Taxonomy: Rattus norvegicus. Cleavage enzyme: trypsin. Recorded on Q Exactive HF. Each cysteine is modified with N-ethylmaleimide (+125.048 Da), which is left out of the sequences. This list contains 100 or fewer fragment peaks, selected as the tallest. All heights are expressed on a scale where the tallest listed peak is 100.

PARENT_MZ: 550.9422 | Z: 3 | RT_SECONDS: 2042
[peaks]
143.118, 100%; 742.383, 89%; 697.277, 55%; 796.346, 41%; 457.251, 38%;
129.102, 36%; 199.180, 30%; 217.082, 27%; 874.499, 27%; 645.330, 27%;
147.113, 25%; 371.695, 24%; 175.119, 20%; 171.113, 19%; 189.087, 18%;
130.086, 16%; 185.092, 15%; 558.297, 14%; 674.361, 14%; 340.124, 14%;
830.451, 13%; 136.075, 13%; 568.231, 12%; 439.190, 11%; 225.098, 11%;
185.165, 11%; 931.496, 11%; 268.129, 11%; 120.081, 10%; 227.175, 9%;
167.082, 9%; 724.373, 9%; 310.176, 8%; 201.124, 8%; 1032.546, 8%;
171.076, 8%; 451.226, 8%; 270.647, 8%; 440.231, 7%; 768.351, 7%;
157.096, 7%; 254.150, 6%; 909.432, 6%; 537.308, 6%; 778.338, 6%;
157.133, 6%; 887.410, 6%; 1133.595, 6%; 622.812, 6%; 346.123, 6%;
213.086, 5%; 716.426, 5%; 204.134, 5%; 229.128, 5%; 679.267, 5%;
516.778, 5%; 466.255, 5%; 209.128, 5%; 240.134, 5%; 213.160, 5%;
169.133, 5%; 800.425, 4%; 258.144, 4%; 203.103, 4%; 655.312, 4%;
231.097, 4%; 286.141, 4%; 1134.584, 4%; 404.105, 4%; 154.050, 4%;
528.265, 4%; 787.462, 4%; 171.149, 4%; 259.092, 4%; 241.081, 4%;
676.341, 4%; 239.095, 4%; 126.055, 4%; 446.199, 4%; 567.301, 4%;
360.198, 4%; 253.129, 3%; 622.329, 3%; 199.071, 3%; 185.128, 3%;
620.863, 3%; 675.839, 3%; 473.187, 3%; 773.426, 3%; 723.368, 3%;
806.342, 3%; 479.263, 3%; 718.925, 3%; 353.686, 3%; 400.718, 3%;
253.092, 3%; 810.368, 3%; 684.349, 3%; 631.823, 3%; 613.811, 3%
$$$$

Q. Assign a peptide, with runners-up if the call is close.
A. SHDVEEVLPSTPANR
Conf.: 0.99

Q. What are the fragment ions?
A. 742.383: y7 | 697.277: b6 | 796.346: b7 | 457.251: y4 | 645.330: y6 | 371.695: y7++ | 175.119: y1 | 558.297: y5 | 340.124: b3 | 568.231: b5 | 439.190: b4 | 225.098: b2 | 268.129: internal PST-H2O | 724.373: y7-H2O | 270.647: y5-H2O++ | 768.351: a7 | 909.432: b8 | 778.338: b7-H2O | 229.128: y4++ | 679.267: b6-H2O | 286.141: internal PST | 360.198: y3 | 473.187: internal DVEE

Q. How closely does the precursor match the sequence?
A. The error is +2.3 ppm, given a calculated m/z of 550.9409.

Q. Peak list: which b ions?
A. b2, b3, b4, b5, b6, b7 and b8.

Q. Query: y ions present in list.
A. y1, y3, y4, y5, y6 and y7.